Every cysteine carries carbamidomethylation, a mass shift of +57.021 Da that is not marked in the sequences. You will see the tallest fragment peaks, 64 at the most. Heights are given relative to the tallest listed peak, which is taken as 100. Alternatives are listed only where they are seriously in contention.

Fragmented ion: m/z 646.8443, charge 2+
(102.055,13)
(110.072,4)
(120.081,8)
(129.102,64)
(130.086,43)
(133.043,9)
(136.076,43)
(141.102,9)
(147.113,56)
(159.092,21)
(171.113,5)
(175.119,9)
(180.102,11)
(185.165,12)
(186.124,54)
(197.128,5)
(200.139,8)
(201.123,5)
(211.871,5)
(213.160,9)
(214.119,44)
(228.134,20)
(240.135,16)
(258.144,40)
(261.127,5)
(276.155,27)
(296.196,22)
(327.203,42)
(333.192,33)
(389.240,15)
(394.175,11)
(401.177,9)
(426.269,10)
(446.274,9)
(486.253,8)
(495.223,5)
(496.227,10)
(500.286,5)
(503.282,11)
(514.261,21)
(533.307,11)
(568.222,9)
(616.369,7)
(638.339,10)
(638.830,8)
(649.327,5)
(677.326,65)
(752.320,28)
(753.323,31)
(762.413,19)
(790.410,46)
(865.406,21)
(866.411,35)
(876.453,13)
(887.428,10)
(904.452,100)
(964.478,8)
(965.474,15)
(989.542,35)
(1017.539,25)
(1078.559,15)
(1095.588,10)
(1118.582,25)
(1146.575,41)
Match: RDELYLNLEK (0.99)
Chemical formula: C57H93N15O19 | Precursor error: -2.4 ppm | Bonds covered: 7 of 9 | Protein: Anaerobic ribonucleoside triphosphate reductase (nrdD, Q18CJ6) | Species: Clostridioides difficile | Neutral mass: 1291.674 Da | Stretches of unproven order: R1-E3
Identified fragments:
m/z 147.113: y1
m/z 276.155: y2
m/z 389.240: y3
m/z 503.282: y4
m/z 616.369: y5
m/z 401.177: b3
m/z 514.261: b4
m/z 677.326: b5
m/z 790.410: b6
m/z 904.452: b7
m/z 1017.539: b8
m/z 1146.575: b9
m/z 129.102: y1-H2O
m/z 130.086: y1-NH3
m/z 258.144: y2-H2O
m/z 486.253: y4-NH3
m/z 1118.582: y9-H2O
m/z 887.428: b7-NH3
m/z 649.327: a5
m/z 762.413: a6
m/z 876.453: a7
m/z 989.542: a8
m/z 638.339: precursor-NH3^2
m/z 200.139: int LN-CO
m/z 228.134: int LN
m/z 102.055: Imm-E
m/z 136.076: Imm-Y

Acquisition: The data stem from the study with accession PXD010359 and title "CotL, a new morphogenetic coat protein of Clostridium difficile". The sample was obtained from Clostridioides difficile 630. The sample: strain: 630; material: spores; extract: total spore proteins, urea 8 M. The digesting enzyme was trypsin. MS2 spectra: HCD, acquired on Q Exactive HF.